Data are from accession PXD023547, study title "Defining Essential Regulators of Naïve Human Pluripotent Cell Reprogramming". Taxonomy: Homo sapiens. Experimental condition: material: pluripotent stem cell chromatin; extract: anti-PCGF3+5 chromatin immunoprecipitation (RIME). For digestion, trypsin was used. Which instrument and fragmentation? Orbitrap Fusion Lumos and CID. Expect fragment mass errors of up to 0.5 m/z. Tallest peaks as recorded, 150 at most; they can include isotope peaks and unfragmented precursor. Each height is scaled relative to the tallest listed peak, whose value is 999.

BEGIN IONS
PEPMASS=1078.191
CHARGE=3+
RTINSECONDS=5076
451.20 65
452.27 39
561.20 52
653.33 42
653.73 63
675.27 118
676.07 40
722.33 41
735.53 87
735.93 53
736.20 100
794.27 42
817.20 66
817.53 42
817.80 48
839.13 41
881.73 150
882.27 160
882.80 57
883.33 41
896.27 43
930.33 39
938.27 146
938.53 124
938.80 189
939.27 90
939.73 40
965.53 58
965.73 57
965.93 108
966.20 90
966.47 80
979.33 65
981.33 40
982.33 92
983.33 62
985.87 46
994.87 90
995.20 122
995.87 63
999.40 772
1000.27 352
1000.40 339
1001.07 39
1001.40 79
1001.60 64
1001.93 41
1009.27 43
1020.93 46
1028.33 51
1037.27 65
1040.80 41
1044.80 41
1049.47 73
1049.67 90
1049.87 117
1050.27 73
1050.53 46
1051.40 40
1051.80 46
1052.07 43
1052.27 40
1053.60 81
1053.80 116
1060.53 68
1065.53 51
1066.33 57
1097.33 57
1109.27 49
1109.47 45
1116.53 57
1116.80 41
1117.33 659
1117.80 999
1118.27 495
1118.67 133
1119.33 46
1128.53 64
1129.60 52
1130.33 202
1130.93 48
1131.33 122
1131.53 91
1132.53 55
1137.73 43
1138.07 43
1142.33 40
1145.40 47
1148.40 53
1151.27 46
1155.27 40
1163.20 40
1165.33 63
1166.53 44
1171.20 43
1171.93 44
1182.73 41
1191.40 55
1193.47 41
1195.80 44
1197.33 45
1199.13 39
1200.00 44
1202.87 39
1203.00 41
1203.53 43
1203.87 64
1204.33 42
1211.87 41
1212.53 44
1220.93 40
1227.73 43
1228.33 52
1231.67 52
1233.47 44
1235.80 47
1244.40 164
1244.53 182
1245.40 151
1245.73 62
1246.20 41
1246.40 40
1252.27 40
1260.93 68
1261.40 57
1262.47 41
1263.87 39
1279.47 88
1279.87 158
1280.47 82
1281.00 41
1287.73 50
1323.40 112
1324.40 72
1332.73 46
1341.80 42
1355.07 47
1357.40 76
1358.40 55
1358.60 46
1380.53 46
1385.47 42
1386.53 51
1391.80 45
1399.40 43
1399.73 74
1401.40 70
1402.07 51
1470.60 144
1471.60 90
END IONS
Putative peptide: [+304.2071]-FNK[+100.0160]DQQSAFYEILNMPNLNEEQR
Estimated probability: 80%
Marked peaks:
1117.80 b15++
999.40 y8+
1000.27 y8+ M+1
1130.33 y9+
938.80 b12++
1244.53 y10+
1279.87 b18++
1245.40 y10+ M+1
881.73 y14++ or b11++
1470.60 y12+ or b9+
995.20 b13++
675.27 y5+
1323.40 b8+
736.20 y12++ or b9++
1324.40 b8+ M+1
561.20 y4+
794.27 b3+
676.07 y5+ M+1